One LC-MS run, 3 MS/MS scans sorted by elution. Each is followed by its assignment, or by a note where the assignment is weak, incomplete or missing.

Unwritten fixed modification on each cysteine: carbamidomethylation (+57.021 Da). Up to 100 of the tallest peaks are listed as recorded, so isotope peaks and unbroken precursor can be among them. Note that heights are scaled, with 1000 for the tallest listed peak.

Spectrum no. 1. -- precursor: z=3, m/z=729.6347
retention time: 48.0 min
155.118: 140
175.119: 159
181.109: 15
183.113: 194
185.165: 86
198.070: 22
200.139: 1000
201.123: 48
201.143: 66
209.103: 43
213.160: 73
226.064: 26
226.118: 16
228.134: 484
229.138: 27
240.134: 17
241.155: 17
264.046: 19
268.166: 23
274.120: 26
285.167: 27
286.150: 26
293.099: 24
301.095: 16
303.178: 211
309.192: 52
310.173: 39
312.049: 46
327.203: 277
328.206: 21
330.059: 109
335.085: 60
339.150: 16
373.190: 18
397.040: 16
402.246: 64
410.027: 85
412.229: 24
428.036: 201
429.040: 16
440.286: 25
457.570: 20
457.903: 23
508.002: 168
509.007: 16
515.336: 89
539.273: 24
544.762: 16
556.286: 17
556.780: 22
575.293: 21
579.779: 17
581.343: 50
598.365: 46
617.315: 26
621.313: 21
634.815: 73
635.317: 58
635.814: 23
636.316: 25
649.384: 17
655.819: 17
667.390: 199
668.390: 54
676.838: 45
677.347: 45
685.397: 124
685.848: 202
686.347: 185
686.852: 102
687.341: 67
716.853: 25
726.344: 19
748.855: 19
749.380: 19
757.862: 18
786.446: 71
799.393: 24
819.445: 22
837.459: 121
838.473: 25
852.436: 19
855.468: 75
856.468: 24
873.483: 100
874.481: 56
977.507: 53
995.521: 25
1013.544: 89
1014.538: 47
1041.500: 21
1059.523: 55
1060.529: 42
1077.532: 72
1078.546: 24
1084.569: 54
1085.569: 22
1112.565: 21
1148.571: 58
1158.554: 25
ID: NIVLCCAAGM[Oxidation]S[Phospho]TS[Phospho]MLVQR
Confidence: 0.35
Other possibilities: NIVLCCAAGM[Oxidation]ST[Phospho]S[Phospho]MLVQR [0.20]; NIVLCCAAGMS[Phospho]T[Phospho]SM[Oxidation]LVQR [0.20]; NIVLCCAAGM[Oxidation]S[Phospho]T[Phospho]SMLVQR [0.15]
Assigned peaks for the leading candidate: 175.119 y1; 303.178 y2; 402.246 y3; 228.134 b2; 327.203 b3; 440.286 b4; 285.167 y2-H2O; 286.150 y2-NH3; 309.192 b3-H2O; 310.173 b3-NH3; 200.139 a2; 373.190 internal VLC; 201.143 a2 13C; 229.138 b2 13C; 328.206 b3 13C

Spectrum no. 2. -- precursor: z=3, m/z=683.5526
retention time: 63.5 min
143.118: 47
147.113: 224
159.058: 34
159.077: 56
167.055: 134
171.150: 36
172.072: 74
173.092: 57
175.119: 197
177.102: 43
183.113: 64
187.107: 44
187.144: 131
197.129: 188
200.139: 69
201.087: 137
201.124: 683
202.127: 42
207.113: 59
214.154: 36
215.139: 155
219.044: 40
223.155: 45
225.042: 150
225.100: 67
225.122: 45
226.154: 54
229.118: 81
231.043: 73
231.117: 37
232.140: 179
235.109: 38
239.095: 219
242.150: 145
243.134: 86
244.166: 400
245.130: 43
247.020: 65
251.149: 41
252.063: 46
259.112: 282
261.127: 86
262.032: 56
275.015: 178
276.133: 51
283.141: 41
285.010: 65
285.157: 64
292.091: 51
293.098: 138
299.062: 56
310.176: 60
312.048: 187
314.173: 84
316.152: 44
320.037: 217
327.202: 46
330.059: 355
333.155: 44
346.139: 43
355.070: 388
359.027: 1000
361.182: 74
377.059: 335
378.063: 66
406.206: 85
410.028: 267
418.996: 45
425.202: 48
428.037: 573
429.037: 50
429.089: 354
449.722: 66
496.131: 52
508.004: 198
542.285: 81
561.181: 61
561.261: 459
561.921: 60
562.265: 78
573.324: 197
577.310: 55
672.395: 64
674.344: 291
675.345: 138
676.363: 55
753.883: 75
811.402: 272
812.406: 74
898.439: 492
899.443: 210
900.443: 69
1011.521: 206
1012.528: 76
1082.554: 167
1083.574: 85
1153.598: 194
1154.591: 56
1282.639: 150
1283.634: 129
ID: unidentified

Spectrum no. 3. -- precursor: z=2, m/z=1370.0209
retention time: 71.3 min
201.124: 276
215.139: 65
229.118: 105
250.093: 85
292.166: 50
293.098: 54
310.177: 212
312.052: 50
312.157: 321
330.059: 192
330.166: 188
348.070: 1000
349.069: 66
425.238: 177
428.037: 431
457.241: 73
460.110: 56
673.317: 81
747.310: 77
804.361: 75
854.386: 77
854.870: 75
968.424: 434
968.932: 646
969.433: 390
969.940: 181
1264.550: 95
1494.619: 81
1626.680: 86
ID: no confident match

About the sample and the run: Derived from Klebsiella pneumoniae. Recorded for this sample: extract: phosphopeptide enrichment. Protease for the digest: trypsin. The experiment used TripleTOF 5600 as its mass spectrometer.